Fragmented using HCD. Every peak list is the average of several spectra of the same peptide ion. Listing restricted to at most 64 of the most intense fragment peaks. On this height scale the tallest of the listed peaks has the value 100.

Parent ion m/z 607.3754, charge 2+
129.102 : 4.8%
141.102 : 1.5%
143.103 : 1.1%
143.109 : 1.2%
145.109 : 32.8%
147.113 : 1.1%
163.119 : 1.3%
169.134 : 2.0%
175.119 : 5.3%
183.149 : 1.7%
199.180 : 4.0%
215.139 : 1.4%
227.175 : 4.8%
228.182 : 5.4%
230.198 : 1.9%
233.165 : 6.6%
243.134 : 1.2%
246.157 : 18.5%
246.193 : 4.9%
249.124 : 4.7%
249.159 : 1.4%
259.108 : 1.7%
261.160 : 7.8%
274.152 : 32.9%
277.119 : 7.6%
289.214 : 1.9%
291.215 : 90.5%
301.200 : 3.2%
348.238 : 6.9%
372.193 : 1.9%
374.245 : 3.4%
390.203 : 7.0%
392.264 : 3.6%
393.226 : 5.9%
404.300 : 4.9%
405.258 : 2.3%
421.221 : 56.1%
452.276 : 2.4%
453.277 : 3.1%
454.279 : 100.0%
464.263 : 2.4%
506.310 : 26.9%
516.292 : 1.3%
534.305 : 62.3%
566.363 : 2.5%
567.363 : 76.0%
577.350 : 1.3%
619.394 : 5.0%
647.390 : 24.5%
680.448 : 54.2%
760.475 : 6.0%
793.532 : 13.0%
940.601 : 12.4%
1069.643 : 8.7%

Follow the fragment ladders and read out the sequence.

The 2+ precursor ion, m/z 607.3754, has neutral mass 1212.736 Da.

y series | from C-terminus | start H2O + H+ (19.018):
y1 291.215: +272.197 = K(+144.10)
y2 454.279: +163.064 = Y
y3 567.363: +113.084 = L/I
y4 680.448: +113.085 = L/I
y5 793.532: +113.084 = L/I
y6 940.601: +147.069 = F
Delta mass, final y ion to intact peptide (MH+): 273.14 = E with the terminal +144.10

Reading the b ions from the N-terminus, with a proton (1.007) as the start:
b1 274.152: +273.145 = E with the terminal +144.10
b2 421.221: +147.069 = F
b3 534.305: +113.084 = L/I
b4 647.390: +113.085 = L/I
b5 760.475: +113.085 = L/I
Difference between MH+ less water and the last b ion: 435.26 = possibly K(+144.10) + Y

The peptide that matches is (itraq4)-EFIILYK(itraq4), with a calculated mass of 1212.736 Da. The masses do not tell L from I, so that choice is not read from the ladders.

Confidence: 99%
Assigned peaks: y2 (454.279), y1 (291.215), y3 (567.363), b3 (534.305), b2 (421.221), y4 (680.448), b1 (274.152), whole tag (145.109), a3 (506.310), b4 (647.390), a1 (246.157), y5 (793.532), y6 (940.601), FI internal (261.160), FI-CO internal (233.165), b5 (760.475), a2 (393.226), a4 (619.394), II internal (227.175), II-CO internal (199.180), FII internal (374.245), b3-H2O (516.292)